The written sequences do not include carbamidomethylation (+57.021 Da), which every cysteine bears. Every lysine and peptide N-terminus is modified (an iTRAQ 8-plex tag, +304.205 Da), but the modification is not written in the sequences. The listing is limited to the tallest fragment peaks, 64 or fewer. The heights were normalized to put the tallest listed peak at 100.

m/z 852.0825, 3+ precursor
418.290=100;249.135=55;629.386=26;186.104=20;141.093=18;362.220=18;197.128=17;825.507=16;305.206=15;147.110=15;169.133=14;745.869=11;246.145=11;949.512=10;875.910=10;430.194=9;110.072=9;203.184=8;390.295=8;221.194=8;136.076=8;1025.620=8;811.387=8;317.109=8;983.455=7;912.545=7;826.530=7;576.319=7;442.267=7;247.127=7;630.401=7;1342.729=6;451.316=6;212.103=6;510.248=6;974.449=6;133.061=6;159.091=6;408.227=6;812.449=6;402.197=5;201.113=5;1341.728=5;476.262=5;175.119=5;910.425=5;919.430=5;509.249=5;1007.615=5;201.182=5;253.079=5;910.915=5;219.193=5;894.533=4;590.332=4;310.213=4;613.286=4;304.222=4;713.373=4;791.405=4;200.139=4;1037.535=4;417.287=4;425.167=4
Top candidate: GVDHVHPEWEMESQFPVIN
Match probability: 99%
Runners-up: nothing close
PTMs: only the fixed ones | Chemical formula: C108[13C]7H168N29[15N]O34S | Theoretical neutral mass: 2553.2265 Da | Mass error: -0.3 ppm | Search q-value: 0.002 | Protein match: glutamyl aminopeptidase (C7M84_011596, A0A3R7NYB6) | Residues: 170-188 | Precursor neutral mass: 2553.226 Da | Residues whose order the peaks leave open: G1-V5, P7-E10, P16-V17
Fragment assignments: b10²⁺ (745.87) | y2 (246.15) | b6 (949.51) | b12²⁺ (875.91) | immonium H (110.07) | b11²⁺ (811.39) | b14²⁺ (983.46) | y4 (442.27) | b14-H2O²⁺ (974.45) | y1 (133.06) | immonium W (159.09) | b5 (812.45) | b13-H2O²⁺ (910.43) | b13²⁺ (919.43)

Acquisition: Sample: Penaeus vannamei. Recorded for this sample: material: hepatopancreas; treatment: white spot syndrome virus infection; time: 12 h post infection. For digestion, trypsin was used. Instrument used: Q Exactive HF.